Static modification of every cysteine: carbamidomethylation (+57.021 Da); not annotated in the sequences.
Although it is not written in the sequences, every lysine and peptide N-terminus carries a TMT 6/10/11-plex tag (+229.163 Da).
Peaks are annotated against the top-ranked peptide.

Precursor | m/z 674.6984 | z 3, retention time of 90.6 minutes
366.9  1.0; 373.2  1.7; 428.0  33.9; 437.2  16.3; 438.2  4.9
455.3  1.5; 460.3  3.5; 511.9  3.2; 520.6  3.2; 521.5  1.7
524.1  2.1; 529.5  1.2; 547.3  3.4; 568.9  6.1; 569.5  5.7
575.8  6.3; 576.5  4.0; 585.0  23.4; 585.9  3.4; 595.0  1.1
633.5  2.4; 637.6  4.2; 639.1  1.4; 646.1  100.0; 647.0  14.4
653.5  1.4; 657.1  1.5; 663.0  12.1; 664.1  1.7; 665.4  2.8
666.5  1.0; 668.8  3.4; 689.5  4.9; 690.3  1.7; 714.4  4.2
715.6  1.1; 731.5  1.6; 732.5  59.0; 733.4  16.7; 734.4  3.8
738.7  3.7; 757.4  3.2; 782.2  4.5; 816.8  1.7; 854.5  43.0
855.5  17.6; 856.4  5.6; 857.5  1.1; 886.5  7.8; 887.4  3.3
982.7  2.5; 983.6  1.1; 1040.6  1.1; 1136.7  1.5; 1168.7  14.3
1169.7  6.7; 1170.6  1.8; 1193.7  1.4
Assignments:
460.3 → y4
547.3 → y5
757.4 → y7
854.5 → y8
428.0 → y8 2+
982.7 → y9
568.9 → y11 2+
646.1 → y13 2+
689.5 → y14 2+
732.5 → b6
886.5 → b8
1168.7 → b11
585.0 → b11 2+
633.5 → b12 2+
738.7 → b14 2+
782.2 → b15 2+
714.4 → b6-H2O
668.8 → parent-H2O 3+
715.6 → b6-H2O M+1
733.4 → b6 M+1
855.5 → y8 M+1
887.4 → b8 M+1
1169.7 → b11 M+1
First choice: SLGSASPGPGQPPLSSPTR, 99%
Mass error: -0.5 ppm
Intensity explained: 75%
Protein match: Palmitoyltransferase ZDHHC5 (ZDHHC5, Q9C0B5)
Residues: 679-697
Taxon: Homo sapiens

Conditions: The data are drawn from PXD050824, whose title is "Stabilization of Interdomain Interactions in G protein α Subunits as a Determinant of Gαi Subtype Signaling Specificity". Sample species: Homo sapiens. Digest: trypsin. Peptides were fragmented with CID and the spectra were recorded on Orbitrap Fusion. Fragments were measured at unit resolution, so match them within 0.5 m/z.